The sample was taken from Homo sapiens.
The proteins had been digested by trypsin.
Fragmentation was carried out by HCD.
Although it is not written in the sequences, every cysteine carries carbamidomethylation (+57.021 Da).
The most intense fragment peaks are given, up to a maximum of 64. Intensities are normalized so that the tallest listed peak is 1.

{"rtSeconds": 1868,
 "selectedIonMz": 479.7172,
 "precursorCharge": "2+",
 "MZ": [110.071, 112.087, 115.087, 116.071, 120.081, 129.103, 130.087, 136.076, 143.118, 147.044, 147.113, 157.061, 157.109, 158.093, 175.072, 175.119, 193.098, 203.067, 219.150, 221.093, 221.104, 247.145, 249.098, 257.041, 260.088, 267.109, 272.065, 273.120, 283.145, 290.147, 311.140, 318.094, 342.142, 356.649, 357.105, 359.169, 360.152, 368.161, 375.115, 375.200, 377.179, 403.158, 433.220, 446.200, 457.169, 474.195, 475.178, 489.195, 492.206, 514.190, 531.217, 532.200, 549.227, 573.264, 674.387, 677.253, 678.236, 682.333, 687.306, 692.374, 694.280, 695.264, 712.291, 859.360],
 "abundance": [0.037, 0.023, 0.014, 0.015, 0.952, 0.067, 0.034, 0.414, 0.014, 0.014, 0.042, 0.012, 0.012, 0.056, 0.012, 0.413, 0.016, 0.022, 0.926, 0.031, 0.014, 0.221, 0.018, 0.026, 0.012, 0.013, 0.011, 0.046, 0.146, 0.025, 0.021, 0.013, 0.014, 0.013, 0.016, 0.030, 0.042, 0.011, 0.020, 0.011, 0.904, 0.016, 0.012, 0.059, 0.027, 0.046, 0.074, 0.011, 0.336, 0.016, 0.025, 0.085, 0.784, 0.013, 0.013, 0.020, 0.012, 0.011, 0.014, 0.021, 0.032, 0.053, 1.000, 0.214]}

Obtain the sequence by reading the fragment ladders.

A precursor at m/z 479.7172 with charge 2+ means a neutral mass of 957.420 Da.

y series, read from the C-terminus, starting from water plus a proton (19.018):
y1 175.119: +156.101 = R
y2 290.147: +115.028 = D
y3 377.179: +87.032 = S
y4 492.206: +115.027 = maybe D
y5 549.227: +57.021 = G
y6 712.291: +163.064 = Y
y7 859.360: +147.069 = F
MH+ - last y ion: 99.07 = V

These singly charged ions give only part of the sequence: VFYG[gap 115.027]SDR.

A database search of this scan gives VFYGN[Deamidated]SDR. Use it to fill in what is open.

115.027: N[Deamidated], 115.027 by calculation
Peptide mass: 957.419 Da (calculated).

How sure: 99%
Assigned peaks: 112.087 is imm R-NH3 | 120.081 is imm F | 136.076 is imm Y | 157.109 is y1-H2O | 158.093 is y1-NH3 | 175.072 is N[Deamidated]S-CO internal | 175.119 is y1 | 193.098 is YG-CO internal | 203.067 is N[Deamidated]S internal | 219.150 is a2 | 221.093 is YG internal | 247.145 is b2 | 260.088 is GN[Deamidated]S internal | 273.120 is y2-NH3 | 283.145 is FY-CO internal | 290.147 is y2 | 311.140 is FY internal | 318.094 is N[Deamidated]SD internal | 356.649 is y6²⁺ | 359.169 is y3-H2O | 360.152 is y3-NH3 | 368.161 is FYG internal | 375.115 is GN[Deamidated]SD internal | 377.179 is y3 | 474.195 is y4-H2O | 475.178 is y4-NH3 | 492.206 is y4 | 531.217 is y5-H2O | 532.200 is y5-NH3 | 549.227 is y5 | 694.280 is y6-H2O | 695.264 is y6-NH3 | 712.291 is y6 | 859.360 is y7